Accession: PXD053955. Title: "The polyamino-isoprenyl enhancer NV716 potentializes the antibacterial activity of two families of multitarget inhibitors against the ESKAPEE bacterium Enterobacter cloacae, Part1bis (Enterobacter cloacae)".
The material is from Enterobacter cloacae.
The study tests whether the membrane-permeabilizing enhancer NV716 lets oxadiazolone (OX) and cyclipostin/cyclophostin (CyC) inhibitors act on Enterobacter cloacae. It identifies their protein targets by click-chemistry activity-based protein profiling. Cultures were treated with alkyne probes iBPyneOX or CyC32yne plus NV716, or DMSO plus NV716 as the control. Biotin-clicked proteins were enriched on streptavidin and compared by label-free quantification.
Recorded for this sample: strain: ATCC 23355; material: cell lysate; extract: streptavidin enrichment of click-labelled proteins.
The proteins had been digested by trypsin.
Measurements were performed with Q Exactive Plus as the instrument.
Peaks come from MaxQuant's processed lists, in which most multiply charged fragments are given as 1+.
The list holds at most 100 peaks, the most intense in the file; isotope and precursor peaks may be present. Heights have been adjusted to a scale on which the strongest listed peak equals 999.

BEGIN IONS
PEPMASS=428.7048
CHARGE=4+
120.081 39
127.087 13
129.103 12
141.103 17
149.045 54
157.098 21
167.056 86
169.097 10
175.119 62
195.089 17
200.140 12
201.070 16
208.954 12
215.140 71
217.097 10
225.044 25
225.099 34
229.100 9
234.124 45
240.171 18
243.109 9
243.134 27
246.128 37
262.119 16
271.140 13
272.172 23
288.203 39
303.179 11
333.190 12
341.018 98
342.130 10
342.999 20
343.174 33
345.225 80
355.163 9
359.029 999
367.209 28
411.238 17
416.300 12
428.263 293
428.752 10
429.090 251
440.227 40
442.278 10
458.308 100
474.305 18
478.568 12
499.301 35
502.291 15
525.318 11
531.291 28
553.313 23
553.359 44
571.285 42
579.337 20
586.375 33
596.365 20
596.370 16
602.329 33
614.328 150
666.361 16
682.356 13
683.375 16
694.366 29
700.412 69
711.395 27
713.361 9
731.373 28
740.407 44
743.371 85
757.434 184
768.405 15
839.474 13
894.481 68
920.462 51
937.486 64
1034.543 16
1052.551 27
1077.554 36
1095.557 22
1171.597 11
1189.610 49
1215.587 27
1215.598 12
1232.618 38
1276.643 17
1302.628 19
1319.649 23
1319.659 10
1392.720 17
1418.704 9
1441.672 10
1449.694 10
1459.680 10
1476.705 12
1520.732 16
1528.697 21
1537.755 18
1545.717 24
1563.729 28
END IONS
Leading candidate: MNFSHGTPEDHK(+43.01)LR
How sure: less likely
Peak assignments: 175.119: y(1) | 288.203: y(2) | 596.365: y(4) | 711.395: y(5) | 937.486: y(7) | 1095.557: y(9) | 1232.618: y(10) | 1319.649: y(11) | 442.278: y(3)-NH3 | 579.337: y(4)-NH3 | 694.366: y(5)-NH3 | 920.462: y(7)-NH3 | 1077.554: y(9)-H2O | 1215.587: y(10)-NH3 | 1302.628: y(11)-NH3 | 1449.694: y(12)-NH3 | 1563.729: y(13)-NH3 | 120.081: Imm-F